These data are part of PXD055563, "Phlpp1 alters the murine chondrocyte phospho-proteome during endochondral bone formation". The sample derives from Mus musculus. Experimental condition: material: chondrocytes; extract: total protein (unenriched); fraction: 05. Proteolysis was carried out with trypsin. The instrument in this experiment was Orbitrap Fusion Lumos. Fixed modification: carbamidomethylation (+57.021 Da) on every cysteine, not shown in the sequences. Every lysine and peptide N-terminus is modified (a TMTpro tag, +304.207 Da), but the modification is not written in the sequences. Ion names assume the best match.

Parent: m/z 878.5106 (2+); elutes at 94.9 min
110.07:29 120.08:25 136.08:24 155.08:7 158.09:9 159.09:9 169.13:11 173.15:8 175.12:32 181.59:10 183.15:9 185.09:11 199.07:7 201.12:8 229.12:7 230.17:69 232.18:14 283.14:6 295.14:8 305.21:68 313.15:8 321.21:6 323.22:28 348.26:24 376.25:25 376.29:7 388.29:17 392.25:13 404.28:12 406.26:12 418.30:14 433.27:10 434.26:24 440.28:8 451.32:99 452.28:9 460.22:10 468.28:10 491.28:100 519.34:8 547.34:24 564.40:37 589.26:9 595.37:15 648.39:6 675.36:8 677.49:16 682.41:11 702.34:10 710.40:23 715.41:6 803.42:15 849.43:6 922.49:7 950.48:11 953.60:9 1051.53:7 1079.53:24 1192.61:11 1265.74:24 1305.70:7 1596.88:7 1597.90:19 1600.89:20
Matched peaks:
120.08 → imm(F)
295.14 → int. PSQ-H2O
305.21 → whole tag
313.15 → int. PSQ
348.26 → a1
376.25 → b1
451.32 → y1
460.22 → int. PSQF
491.28 → b2
564.40 → y2
589.26 → int. PSQFE
675.36 → b4
677.49 → y3
702.34 → int. PSQFEL
803.42 → b5
922.49 → a6
950.48 → b6
953.60 → y5
1051.53 → a7
1079.53 → b7
1192.61 → b8
1265.74 → y8
1305.70 → b9
Likeliest peptide: ADPSQFELLK, probability 0.99
Elemental formula: C68[13C]14H132N14[15N]4O23; Calculated mass: 1755.0064 Da; Mass error: +0.2 ppm; Explained intensity: 49%; Precursor neutral mass: 1755.007 Da